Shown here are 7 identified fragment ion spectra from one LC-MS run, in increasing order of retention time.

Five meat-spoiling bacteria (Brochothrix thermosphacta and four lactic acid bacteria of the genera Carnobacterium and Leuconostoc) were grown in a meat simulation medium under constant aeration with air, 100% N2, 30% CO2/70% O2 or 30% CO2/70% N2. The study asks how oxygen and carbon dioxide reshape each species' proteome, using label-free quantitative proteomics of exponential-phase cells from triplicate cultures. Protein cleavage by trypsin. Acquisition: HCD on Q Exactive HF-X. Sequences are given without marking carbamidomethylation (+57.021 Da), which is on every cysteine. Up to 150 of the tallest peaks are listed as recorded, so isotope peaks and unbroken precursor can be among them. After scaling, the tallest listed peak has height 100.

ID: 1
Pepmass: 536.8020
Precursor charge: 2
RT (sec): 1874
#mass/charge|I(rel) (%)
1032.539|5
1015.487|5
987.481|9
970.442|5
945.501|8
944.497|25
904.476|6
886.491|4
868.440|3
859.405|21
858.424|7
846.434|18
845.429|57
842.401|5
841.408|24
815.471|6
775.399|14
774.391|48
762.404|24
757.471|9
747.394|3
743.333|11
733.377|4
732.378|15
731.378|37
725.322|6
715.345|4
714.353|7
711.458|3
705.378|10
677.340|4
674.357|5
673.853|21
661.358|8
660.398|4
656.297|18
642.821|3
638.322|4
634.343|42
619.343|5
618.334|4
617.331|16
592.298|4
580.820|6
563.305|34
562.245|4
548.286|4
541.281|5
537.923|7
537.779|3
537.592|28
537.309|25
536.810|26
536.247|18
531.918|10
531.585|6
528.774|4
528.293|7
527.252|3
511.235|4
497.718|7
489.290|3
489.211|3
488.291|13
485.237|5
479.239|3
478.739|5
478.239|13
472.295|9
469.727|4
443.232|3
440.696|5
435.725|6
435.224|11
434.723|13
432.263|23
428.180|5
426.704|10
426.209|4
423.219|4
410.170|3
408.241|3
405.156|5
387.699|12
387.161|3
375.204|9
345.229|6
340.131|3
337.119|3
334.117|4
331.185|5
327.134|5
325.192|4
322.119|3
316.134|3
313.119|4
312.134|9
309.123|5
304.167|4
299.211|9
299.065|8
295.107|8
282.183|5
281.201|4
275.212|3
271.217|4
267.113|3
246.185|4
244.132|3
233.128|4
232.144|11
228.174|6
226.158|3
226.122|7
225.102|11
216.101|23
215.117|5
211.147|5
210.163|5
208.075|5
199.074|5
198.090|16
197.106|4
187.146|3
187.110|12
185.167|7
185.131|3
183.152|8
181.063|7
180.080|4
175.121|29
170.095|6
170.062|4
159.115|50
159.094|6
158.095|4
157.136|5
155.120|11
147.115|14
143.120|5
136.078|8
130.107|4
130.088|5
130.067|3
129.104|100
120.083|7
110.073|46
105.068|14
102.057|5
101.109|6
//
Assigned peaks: 175.121 is y_1 | 304.167 is y_2 | 548.286 is y_4 | 677.340 is y_5 | 774.391 is y_6 | 387.699 is y_6++ | 845.429 is y_7 | 423.219 is y_7++ | 944.497 is y_8 | 228.174 is b_2 | 299.211 is b_3 | 158.095 is y_1-NH3 | 210.163 is b_2-H2O | 211.147 is b_2-NH3 | 281.201 is b_3-H2O | 282.183 is b_3-NH3 | 101.109 is a_1 | 271.217 is a_3 | 528.293 is precursor-NH3++ | 102.057 is imm E | 775.399 is y_6 isotope | 846.434 is y_7 isotope | 945.501 is y_8 isotope
Rank 1: KVAPEMIER [high]
From protein: SEC-C metal-binding domain-containing protein (RAK27_07635, A0AAW9JY25)
Precursor neutral mass: 1071.589 Da

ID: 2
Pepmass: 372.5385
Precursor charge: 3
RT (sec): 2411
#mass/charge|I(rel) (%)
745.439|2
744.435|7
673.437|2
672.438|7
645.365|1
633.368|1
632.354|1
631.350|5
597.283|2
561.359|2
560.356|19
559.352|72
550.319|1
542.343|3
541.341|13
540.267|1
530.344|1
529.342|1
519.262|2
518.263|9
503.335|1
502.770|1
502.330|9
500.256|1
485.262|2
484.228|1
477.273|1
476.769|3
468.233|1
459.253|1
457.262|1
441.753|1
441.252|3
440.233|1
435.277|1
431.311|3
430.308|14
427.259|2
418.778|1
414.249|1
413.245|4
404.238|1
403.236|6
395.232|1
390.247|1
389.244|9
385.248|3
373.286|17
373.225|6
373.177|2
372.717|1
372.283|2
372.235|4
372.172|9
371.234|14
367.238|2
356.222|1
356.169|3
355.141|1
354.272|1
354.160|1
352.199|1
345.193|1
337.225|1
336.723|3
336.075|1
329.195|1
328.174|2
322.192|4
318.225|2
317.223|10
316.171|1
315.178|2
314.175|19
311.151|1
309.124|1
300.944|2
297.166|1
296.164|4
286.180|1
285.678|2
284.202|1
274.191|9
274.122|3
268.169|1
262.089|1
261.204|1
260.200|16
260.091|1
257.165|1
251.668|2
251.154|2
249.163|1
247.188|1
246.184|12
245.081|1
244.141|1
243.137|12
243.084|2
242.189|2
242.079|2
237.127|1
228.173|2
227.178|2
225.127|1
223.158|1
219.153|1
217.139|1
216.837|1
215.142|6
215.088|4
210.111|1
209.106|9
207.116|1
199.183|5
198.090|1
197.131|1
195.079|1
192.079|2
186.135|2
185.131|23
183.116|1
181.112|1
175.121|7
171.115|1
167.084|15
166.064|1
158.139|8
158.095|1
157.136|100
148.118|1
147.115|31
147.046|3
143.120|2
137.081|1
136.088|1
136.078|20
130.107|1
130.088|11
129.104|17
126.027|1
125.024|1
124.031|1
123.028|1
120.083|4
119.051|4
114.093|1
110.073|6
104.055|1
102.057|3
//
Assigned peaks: 175.121 is y_1 | 274.191 is y_2 | 403.236 is y_3 | 518.263 is y_4 | 631.350 is y_5 | 744.435 is y_6 | 441.252 is y_7++ | 476.769 is y_8++ | 485.262 is b_4 | 158.095 is y_1-NH3 | 257.165 is y_2-NH3 | 500.256 is y_4-H2O | 354.160 is b_3-H2O | 207.116 is a_2 | 457.262 is a_4 | 102.057 is imm E | 110.073 is imm H | 136.078 is imm Y | 137.081 is imm Y isotope | 404.238 is y_3 isotope | 441.753 is y_7++ isotope | 477.273 is y_8++ isotope | 519.262 is y_4 isotope | 632.354 is y_5 isotope | 745.439 is y_6 isotope
Rank 1: YAHLLDEVR [fairly high]
From protein: NAD kinase (nadK, A0AAW9K489)
Precursor neutral mass: 1114.594 Da

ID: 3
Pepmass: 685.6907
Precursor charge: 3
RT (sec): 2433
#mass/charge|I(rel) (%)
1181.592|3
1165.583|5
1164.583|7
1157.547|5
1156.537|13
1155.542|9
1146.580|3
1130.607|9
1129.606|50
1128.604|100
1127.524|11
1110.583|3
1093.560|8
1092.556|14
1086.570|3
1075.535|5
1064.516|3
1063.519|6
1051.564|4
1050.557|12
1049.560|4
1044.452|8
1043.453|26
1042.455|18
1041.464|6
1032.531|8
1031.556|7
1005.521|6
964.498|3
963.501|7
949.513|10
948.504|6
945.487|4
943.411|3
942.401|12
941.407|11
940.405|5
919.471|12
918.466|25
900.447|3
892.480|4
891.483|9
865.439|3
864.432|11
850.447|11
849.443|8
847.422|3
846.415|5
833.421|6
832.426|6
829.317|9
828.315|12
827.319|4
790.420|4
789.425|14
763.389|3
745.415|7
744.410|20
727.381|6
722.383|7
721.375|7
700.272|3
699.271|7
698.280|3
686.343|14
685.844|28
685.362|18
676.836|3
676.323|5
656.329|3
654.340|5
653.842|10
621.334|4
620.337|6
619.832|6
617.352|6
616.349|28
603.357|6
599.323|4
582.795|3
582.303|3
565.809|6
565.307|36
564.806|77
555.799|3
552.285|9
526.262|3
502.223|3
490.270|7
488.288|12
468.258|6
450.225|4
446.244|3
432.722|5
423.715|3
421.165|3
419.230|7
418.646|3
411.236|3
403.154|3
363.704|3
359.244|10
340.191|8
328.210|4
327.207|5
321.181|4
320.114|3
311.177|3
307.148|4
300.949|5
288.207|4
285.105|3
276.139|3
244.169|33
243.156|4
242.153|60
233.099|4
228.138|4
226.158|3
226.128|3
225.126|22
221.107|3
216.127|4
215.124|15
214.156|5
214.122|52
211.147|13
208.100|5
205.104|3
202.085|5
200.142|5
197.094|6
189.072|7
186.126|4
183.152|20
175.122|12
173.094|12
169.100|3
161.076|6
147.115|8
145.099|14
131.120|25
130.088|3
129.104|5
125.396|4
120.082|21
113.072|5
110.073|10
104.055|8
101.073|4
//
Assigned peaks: 175.122 is y_1 | 288.207 is y_2 | 359.244 is y_3 | 488.288 is y_4 | 616.349 is y_5 | 744.410 is y_6 | 891.483 is y_7 | 446.244 is y_7++ | 1005.521 is y_8 | 1092.556 is y_9 | 173.094 is b_2 | 552.285 is b_5 | 763.389 is b_7 | 864.432 is b_8 | 432.722 is b_8++ | 963.501 is b_9 | 1164.583 is b_11 | 582.795 is b_11++ | 656.329 is b_12++ | 599.323 is y_5-NH3 | 727.381 is y_6-NH3 | 363.704 is y_6-H2O++ | 1075.535 is y_9-NH3 | 846.415 is b_8-H2O | 423.715 is b_8-H2O++ | 945.487 is b_9-H2O | 1032.531 is b_10-H2O | 145.099 is a_2 | 101.073 is imm Q | 110.073 is imm H | 120.082 is imm F | 617.352 is y_5 isotope | 745.415 is y_6 isotope | 847.422 is b_8-H2O isotope | 865.439 is b_8 isotope | 892.480 is y_7 isotope | 964.498 is b_9 isotope | 1093.560 is y_9 isotope | 1165.583 is b_11 isotope
Rank 1: TALEHPNTVSNFQQEAIR [high]
From protein: Glutathione biosynthesis bifunctional protein GshAB (gshAB, A0AAW9KDN7)
Precursor neutral mass: 2054.050 Da

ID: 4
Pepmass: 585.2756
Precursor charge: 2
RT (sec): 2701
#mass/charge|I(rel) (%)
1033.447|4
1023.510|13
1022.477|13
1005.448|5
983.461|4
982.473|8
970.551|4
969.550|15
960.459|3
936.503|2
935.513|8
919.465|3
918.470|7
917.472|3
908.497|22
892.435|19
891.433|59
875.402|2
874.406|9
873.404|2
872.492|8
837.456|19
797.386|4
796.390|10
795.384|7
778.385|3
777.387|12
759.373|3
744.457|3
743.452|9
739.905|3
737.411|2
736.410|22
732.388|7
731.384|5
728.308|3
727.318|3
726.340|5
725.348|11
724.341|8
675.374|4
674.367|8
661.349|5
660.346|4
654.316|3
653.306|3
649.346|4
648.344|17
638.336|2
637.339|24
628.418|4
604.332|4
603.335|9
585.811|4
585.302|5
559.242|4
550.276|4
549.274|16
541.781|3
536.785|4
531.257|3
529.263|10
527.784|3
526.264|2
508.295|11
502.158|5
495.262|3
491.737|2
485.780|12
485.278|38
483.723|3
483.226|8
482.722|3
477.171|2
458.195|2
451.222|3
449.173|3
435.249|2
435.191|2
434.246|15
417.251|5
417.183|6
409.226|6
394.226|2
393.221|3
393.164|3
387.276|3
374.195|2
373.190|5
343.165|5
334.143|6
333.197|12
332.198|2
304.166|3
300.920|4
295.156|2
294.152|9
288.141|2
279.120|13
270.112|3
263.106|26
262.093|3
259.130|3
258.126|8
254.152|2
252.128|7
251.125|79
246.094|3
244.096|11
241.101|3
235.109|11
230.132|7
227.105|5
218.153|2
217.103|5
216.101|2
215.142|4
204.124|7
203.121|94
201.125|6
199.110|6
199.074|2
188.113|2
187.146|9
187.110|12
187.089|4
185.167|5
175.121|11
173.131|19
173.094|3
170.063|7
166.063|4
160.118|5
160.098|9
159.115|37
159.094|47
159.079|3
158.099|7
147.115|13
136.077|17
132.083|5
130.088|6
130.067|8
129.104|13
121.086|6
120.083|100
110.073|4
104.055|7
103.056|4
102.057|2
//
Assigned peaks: 147.115 is y_1 | 333.197 is y_2 | 434.246 is y_3 | 549.274 is y_4 | 648.344 is y_5 | 777.387 is y_6 | 891.433 is y_7 | 1022.477 is y_8 | 279.120 is b_2 | 393.164 is b_3 | 129.104 is y_1-H2O | 130.088 is y_1-NH3 | 759.373 is y_6-H2O | 874.406 is y_7-NH3 | 1005.448 is y_8-NH3 | 251.125 is a_2 | 343.165 is internal NEV | 458.195 is internal NEVD | 102.057 is imm E | 104.055 is imm M | 120.083 is imm F | 159.094 is imm W | 121.086 is imm F isotope | 160.098 is imm W isotope | 252.128 is a_2 isotope | 435.249 is y_3 isotope | 550.276 is y_4 isotope | 649.346 is y_5 isotope | 778.385 is y_6 isotope | 875.402 is y_7-NH3 isotope | 892.435 is y_7 isotope
Rank 1: FMNEVDTWK [high]
Precursor neutral mass: 1168.537 Da
Further peaks fit a co-eluting peptide: FDATVEVAYR (2+, m/z 585.80): 175.121 is y_1 | 263.106 is b_2 | 334.143 is b_3 | 409.226 is y_3 | 435.191 is b_4 | 508.295 is y_4 | 637.339 is y_5 | 736.410 is y_6 | 837.456 is y_7 | 908.497 is y_8

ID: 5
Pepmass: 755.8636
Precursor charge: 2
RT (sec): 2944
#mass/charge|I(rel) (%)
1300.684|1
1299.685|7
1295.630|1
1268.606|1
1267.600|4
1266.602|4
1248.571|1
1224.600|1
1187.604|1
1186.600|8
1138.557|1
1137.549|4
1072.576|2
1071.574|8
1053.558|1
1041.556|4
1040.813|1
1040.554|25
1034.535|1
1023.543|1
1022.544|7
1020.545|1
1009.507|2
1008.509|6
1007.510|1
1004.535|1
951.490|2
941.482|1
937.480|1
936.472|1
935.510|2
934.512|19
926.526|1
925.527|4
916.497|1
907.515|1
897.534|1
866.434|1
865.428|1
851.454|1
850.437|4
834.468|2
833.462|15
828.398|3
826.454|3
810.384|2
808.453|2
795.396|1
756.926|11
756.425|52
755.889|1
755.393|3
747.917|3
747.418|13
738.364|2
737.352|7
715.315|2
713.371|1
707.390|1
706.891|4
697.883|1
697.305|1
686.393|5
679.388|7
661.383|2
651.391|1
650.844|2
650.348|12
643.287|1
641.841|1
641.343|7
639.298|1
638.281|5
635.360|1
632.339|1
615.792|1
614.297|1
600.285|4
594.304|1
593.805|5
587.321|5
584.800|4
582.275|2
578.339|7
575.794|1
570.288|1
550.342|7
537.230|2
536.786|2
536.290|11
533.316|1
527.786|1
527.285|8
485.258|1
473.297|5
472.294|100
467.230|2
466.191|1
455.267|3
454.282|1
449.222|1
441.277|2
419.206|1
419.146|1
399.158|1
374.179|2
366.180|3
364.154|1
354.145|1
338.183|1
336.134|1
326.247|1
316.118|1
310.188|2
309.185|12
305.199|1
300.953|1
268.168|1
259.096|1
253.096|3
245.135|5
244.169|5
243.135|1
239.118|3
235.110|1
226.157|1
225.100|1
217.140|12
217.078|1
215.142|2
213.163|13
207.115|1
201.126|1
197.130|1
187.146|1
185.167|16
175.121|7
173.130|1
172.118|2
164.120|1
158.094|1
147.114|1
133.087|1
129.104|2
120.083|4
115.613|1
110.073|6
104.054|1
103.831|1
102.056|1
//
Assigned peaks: 175.121 is y_1 | 466.191 is y_3 | 537.230 is y_4 | 638.281 is y_5 | 737.352 is y_6 | 850.437 is y_7 | 951.490 is y_8 | 1008.509 is y_9 | 1137.549 is y_10 | 1266.602 is y_11 | 245.135 is b_2 | 374.179 is b_3 | 158.094 is y_1-NH3 | 643.287 is b_6-H2O | 217.140 is a_2 | 102.056 is imm E | 104.054 is imm M | 1009.507 is y_9 isotope | 1138.557 is y_10 isotope | 1267.600 is y_11 isotope | 1268.606 is y_11 2nd isotope
Rank 1: MIEEGTIVTAMCR [fairly high]
From protein: DUF1116 domain-containing protein (RAK27_04675, A0AAW9K2I0)
Precursor neutral mass: 1509.713 Da
Further peaks fit a co-eluting peptide: VILDHTFVDPSLR (2+, m/z 756.43): 213.163 is b_2 | 326.247 is b_3 | 441.277 is b_4 | 472.294 is y_4 | 578.339 is b_5 | 587.321 is y_5 | 679.388 is b_6 | 686.393 is y_6 | 826.454 is b_7 | 833.462 is y_7 | 925.527 is b_8 | 934.512 is y_8 | 1040.554 is b_9 | 1071.574 is y_9 | 1186.600 is y_10 | 1299.685 is y_11

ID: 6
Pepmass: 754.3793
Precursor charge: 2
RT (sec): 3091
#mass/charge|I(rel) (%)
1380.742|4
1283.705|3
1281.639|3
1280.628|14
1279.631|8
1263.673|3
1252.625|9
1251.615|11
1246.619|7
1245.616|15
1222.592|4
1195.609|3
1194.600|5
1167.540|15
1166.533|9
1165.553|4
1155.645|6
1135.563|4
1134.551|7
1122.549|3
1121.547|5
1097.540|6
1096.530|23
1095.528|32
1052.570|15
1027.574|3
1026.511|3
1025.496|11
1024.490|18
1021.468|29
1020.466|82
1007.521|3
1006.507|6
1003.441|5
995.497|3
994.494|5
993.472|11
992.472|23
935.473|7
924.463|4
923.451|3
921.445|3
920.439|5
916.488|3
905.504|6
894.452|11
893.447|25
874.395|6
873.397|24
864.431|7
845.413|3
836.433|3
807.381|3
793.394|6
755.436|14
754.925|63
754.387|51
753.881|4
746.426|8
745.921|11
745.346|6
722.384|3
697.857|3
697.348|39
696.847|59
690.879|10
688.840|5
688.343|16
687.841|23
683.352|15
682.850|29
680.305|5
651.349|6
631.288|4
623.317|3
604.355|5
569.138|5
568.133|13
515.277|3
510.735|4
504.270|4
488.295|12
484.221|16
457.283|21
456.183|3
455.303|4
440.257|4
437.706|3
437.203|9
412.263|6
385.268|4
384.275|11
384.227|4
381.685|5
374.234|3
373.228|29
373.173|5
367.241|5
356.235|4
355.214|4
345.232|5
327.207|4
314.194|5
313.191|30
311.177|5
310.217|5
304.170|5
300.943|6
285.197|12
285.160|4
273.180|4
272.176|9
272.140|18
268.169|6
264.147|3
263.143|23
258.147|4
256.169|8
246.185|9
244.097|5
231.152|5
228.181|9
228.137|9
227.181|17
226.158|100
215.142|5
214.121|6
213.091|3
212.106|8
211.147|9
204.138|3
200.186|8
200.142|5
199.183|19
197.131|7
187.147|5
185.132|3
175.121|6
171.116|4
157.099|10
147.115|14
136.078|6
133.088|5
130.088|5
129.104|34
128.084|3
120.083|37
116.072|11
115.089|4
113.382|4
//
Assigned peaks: 116.072 is y_1 | 263.143 is y_2 | 488.295 is y_4 | 272.140 is b_2 | 484.221 is b_4 | 631.288 is b_5 | 373.173 is b_6++ | 873.397 is b_7 | 437.203 is b_7++ | 1020.466 is b_8 | 510.735 is b_8++ | 1245.616 is b_10 | 623.317 is b_10++ | 696.847 is b_11++ | 373.228 is y_3-H2O | 1121.547 is y_9-H2O | 1003.441 is b_8-NH3 | 687.841 is b_11-H2O++ | 992.472 is a_8 | 120.083 is imm F | 264.147 is y_2 isotope | 374.234 is y_3-H2O isotope | 437.706 is b_7++ isotope | 688.343 is b_11-H2O++ isotope | 688.840 is b_11-H2O++ 2nd isotope | 697.348 is b_11++ isotope | 874.395 is b_7 isotope | 993.472 is a_8 isotope | 1021.468 is b_8 isotope | 1122.549 is y_9-H2O isotope | 1246.619 is b_10 isotope
Rank 1: RDPDFNQFPKFP [high]
From protein: 1,4-dihydroxy-2-naphthoyl-CoA synthase (menB, A0AAW9K414)
Precursor neutral mass: 1506.744 Da
Further peaks fit a co-eluting peptide: VGVGVAMGNAFEEVK (2+, m/z 753.90): 147.115 is y_1 | 157.099 is b_2 | 246.185 is y_2 | 256.169 is b_3 | 313.191 is b_4 | 412.263 is b_5 | 504.270 is y_4 | 722.384 is y_6 | 893.447 is y_8 | 1024.490 is y_9 | 1095.528 is y_10 | 1194.600 is y_11 | 1251.615 is y_12

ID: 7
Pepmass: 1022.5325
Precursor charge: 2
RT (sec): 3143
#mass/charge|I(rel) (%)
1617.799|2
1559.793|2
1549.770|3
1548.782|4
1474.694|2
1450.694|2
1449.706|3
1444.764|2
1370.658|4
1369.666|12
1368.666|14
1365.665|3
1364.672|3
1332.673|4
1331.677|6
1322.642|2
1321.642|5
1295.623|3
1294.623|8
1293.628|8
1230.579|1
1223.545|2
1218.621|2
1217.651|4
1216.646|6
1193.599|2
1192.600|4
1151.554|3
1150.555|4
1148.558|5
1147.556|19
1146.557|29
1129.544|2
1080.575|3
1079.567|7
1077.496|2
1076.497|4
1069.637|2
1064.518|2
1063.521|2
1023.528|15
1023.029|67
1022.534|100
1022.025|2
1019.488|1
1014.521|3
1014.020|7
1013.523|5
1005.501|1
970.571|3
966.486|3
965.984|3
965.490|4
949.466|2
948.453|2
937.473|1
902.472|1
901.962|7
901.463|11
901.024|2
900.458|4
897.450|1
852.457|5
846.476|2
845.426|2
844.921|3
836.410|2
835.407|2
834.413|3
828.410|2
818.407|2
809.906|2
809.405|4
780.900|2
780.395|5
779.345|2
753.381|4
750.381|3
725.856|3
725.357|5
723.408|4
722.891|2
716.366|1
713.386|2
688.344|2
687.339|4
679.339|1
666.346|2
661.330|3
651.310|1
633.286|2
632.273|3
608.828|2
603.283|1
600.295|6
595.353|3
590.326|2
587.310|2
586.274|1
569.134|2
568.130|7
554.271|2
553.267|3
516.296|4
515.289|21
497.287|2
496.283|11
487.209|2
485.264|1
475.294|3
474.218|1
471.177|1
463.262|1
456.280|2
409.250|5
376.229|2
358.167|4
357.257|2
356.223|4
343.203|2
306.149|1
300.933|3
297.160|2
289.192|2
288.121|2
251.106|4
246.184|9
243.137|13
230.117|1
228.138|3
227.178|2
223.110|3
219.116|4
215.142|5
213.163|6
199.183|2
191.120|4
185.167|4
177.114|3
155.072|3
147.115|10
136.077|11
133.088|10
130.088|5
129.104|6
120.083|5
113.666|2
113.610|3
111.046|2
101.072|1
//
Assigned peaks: 147.115 is y_1 | 246.184 is y_2 | 409.250 is y_3 | 496.283 is y_4 | 595.353 is y_5 | 723.408 is y_6 | 852.457 is y_7 | 1216.646 is y_10 | 608.828 is y_10++ | 1331.677 is y_11 | 666.346 is y_11++ | 1444.764 is y_12 | 722.891 is y_12++ | 1559.793 is y_13 | 780.395 is y_13++ | 844.921 is y_14++ | 901.463 is y_15++ | 243.137 is b_2 | 356.223 is b_3 | 485.264 is b_4 | 600.295 is b_5 | 713.386 is b_6 | 828.410 is b_7 | 1192.600 is b_10 | 1321.642 is b_11 | 661.330 is b_11++ | 1449.706 is b_12 | 725.357 is b_12++ | 1548.782 is b_13 | 818.407 is b_14++ | 129.104 is y_1-H2O | 130.088 is y_1-NH3 | 836.410 is y_14-NH3++ | 1617.799 is b_14-H2O | 809.405 is b_14-H2O++ | 215.142 is a_2 | 1013.523 is precursor-H2O++ | 1014.020 is precursor-NH3++ | 1022.534 is precursor++ | 223.110 is internal SY-CO | 228.138 is internal NI | 251.106 is internal SY | 358.167 is internal LED | 487.209 is internal ELED | 101.072 is imm Q | 136.077 is imm Y | 497.287 is y_4 isotope | 725.856 is b_12++ isotope | 780.900 is y_13++ isotope | 809.906 is b_14-H2O++ isotope | 845.426 is y_14++ isotope | 901.962 is y_15++ isotope | 1014.521 is precursor-NH3++ isotope | 1023.029 is precursor++ isotope | 1023.528 is precursor++ 2nd isotope | 1193.599 is b_10 isotope | 1217.651 is y_10 isotope | 1322.642 is b_11 isotope | 1332.673 is y_11 isotope
Rank 1: IELEDIDHNIEQVSYVK [high]
Precursor neutral mass: 2043.050 Da